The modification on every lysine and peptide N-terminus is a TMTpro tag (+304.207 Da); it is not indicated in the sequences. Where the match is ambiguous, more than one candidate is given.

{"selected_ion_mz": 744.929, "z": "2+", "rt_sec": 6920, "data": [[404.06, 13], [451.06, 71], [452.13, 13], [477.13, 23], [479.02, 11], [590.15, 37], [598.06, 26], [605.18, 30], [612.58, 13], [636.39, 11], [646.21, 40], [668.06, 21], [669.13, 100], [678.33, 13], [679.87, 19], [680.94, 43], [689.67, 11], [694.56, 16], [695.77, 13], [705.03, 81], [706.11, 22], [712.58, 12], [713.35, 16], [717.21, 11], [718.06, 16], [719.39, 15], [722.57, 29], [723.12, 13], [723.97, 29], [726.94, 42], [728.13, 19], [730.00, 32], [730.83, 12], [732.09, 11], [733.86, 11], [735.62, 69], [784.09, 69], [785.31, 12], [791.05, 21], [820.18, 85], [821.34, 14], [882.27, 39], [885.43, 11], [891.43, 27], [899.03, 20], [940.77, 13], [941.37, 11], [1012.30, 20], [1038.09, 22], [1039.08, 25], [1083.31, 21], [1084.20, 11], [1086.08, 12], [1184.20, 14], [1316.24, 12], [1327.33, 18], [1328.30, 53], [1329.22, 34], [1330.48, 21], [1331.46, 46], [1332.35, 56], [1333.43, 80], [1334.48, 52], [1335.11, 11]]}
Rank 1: TALDDAFK
Estimated confidence: high, 99%
Mods: only the fixed ones
Calculated mass: 1487.8481 Da
Share of listed intensity explained: 40%
Bond coverage: 7 of 7
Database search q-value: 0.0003
Observed mass: 1487.843 Da
Explained peaks: 669.13 y3, 820.18 b5, 705.03 b4, 451.06 y1, 735.62 precursor-18^2, 784.09 y4, 590.15 b3, 891.43 b6, 598.06 y2, 477.13 b2, 706.11 b4+i, 1083.31 y7, 1012.30 y6, 899.03 y5, 821.34 b5+i, 452.13 y1+i, 1084.20 y7+i

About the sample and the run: The sample was prepared from Bacillus phage SPO1. Sample conditions: material: phage-infected cell lysate; extract: soluble protein after heat treatment (PISA); multiplexed conditions: buffer control, 3′3′-cGAMP 200 µM, 3′3′-cGG 200 µM; heat gradient 48–58 °C. The protease here was trypsin. Acquired on Orbitrap Eclipse with CID. Fragment tolerance: 0.5 m/z.